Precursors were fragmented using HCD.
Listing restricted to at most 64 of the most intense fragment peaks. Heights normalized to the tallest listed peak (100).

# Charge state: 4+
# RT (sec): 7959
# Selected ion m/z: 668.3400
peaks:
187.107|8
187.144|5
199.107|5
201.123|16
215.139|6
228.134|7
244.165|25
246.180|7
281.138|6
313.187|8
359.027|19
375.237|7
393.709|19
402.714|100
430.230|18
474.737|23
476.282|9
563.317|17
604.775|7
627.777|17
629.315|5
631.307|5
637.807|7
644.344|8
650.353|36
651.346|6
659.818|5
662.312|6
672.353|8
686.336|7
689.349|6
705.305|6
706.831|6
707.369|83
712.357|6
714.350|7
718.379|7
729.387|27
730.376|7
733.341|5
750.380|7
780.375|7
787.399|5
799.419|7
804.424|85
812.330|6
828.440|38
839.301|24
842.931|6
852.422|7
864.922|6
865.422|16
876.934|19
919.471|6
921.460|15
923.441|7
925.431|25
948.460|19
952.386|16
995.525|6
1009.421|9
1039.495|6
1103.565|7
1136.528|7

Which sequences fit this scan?
SDKVELGVIGDSVHMEGLPGSSTSIR (0.99)

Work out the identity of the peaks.
int SV 187.107, int SI 201.123, y3 375.237, y8-H2O++ 393.709, y8++ 402.714, b4 430.230, y4 476.282, y5 563.317, y6 650.353, b6 672.353, y13++ 686.336, y7-H2O 689.349, y7 707.369, b7-NH3 712.357, b7 729.387, y8-NH3 787.399, y8 804.424, b8 828.440, y17++ 865.422, y11 1103.565